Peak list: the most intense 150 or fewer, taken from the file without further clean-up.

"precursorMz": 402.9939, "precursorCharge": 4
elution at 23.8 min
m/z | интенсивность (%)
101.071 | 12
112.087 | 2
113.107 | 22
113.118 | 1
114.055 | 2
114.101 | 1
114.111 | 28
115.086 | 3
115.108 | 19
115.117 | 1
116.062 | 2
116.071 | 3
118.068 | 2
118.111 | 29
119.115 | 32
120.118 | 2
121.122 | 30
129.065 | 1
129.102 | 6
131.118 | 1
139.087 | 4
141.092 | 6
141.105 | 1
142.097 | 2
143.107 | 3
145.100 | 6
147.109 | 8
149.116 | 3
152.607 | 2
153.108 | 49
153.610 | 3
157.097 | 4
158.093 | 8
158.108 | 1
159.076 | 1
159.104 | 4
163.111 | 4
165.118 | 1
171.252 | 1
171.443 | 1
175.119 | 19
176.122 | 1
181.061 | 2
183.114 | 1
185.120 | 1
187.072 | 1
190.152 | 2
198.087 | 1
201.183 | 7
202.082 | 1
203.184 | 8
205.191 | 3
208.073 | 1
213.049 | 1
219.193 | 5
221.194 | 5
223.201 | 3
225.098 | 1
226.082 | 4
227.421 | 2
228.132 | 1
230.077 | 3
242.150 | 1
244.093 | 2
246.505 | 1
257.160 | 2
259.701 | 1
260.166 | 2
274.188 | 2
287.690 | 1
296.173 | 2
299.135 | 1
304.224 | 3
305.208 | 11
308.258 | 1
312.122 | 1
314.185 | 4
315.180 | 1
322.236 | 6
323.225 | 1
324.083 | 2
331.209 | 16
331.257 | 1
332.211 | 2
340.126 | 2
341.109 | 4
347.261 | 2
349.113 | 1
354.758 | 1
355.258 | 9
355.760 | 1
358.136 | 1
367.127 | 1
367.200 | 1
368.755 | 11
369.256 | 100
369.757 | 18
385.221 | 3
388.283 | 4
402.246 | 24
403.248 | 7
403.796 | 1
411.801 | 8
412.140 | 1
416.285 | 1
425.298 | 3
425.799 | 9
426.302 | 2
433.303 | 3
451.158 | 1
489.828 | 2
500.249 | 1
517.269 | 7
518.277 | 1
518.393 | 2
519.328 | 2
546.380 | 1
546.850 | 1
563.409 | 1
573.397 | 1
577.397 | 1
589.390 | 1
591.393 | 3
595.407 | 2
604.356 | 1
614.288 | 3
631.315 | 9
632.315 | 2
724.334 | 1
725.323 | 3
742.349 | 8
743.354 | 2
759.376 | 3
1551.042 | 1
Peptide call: [iTRAQ8plex]-K[iTRAQ8plex]IQNDAGVR, probability 0.99
Mods: an iTRAQ 8-plex tag on the N-terminus and an iTRAQ 8-plex tag on K1; Elemental formula: C55[13C]14H121N21[15N]2O20; Order not fixed by the main ion series: none
Ion assignments:
101.071 imm. Q
112.087 imm. R-NH3
113.107 tag reporter
113.118 tag reporter
114.111 tag reporter
115.108 tag reporter
115.117 tag reporter
118.111 tag reporter
119.115 tag reporter
120.118 tag reporter
121.122 tag reporter
129.065 int(AG)
129.102 int(GV-CO)
157.097 int(GV)
158.093 y1-NH3
159.076 int(DA-CO)
175.119 y1
176.122 y1 isotope
187.072 int(DA)
202.082 int(ND-CO)
228.132 int(AGV)
230.077 int(ND)
242.150 int(IQ)
244.093 int(DAG)
257.160 y2-NH3
274.188 y2
305.208 whole tag
314.185 y3-NH3
331.209 y3
332.211 y3 isotope
358.136 int(QND)
369.256 b1^2
369.757 b1^2 isotope
385.221 y4-NH3
425.799 b2^2
426.302 b2^2 isotope
489.828 b3^2
500.249 y5-NH3
517.269 y5
518.277 y5 isotope
546.850 b4^2
604.356 b5^2
614.288 y6-NH3
631.315 y6
632.315 y6 isotope
742.349 y7-NH3
743.354 y7-NH3 isotope
759.376 y7

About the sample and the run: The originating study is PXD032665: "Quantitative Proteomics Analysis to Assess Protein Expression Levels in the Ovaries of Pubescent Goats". Sample from Capra hircus. Ovarian proteins extracted, trypsin digested, iTRAQ labelled and pooled; Easy-nLC 1200 C18 nano-LC (60 min gradient) coupled to Orbitrap Exploris 480, nano-ESI positive, data-dependent acquisition with HCD. Conditions of this sample: strain: Anhui white goat; material: ovary; itraq mix: prepubertal and pubertal ovaries. Peptides were generated by digestion with trypsin.